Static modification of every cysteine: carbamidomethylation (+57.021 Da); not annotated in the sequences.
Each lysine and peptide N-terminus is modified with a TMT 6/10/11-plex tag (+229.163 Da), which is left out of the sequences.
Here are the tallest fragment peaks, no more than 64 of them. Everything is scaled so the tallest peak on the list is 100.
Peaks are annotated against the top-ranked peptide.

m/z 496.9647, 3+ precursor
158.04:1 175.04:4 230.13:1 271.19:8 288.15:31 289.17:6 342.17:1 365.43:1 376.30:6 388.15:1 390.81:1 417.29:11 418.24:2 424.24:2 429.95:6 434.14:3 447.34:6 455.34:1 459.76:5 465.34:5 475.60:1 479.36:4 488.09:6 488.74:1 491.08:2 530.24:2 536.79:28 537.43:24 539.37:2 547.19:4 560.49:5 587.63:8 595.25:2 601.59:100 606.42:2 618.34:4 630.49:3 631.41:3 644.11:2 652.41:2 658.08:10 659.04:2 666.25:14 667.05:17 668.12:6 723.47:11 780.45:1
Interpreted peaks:
- y1, 175.04
- y2, 288.15
- y3, 417.29
- b4++, 429.95
- b5++, 479.36
- b6++, 536.79
- b7++, 601.59
- b8++, 658.08
- y2-NH3, 271.19
- a2, 630.49
- prec-H2O+++, 491.08
- y3 isotope, 418.24
Putative peptide: AKAEVDELR
Conf.: confident, 99%
Monoisotopic mass: 1487.8713 Da | Protein match: E3 ubiquitin-protein ligase BRE1B (RNF40, O75150) | Location: 696-704 | Precursor neutral mass: 1487.872 Da | Order taken from the database: A1-E4

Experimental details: Taxon: Homo sapiens. Conditions of this sample: fraction: 18. Digestion enzyme: trypsin. Mass spectrometer Orbitrap Fusion Lumos, fragmentation CID. Expect fragment mass errors of up to 0.5 m/z.